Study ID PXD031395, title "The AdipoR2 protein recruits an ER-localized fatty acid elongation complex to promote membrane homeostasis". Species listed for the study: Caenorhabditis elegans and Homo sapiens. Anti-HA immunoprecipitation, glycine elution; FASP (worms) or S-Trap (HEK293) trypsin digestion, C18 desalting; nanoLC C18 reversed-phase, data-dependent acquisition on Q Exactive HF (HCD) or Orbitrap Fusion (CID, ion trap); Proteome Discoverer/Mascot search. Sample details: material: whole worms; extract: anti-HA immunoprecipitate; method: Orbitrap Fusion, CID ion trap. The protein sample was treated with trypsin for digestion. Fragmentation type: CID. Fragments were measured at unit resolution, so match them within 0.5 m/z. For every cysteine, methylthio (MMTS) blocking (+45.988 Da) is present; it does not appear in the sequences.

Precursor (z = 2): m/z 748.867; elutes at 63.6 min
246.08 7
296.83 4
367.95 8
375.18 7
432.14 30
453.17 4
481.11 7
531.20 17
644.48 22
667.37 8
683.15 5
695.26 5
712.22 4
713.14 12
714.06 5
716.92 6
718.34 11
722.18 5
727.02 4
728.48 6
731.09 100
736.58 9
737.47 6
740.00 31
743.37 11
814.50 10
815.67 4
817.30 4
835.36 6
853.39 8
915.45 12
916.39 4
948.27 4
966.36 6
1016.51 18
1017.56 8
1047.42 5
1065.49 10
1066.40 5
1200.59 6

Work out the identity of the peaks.
  246.08 y2+
  375.18 y3+
  432.14 y4+
  531.20 y5+
  644.48 y6+
  743.37 y7+
  814.50 y8+
  915.45 y9+
  1016.51 y10+
  1200.59 y12+
  296.83 b2+
  367.95 b3+
  481.11 b4+
  683.15 b6+
  853.39 b8+
  966.36 b9+
  1065.49 b10+
  835.36 b8-H2O+
  948.27 b9-H2O+
  1047.42 b10-H2O+
  453.17 a4+
  740.00 precursor-H2O++
  815.67 y8+ isotope
  916.39 y9+ isotope
  1017.56 y10+ isotope
  1066.40 b10+ isotope

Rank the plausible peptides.
CM(ox)ALTTAVLVGEAR
Confidence: high
Competing matches: -

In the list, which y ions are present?
y2, y3, y4, y5, y6, y7, y8, y9, y10 and y12.

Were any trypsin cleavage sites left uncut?
None were missed.

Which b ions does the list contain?
b2, b3, b4, b6, b8, b9 and b10.

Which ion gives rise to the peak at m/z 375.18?
At m/z 375.18 the ion is y3+, which denotes the last 3 residues (EAR), charge 1+.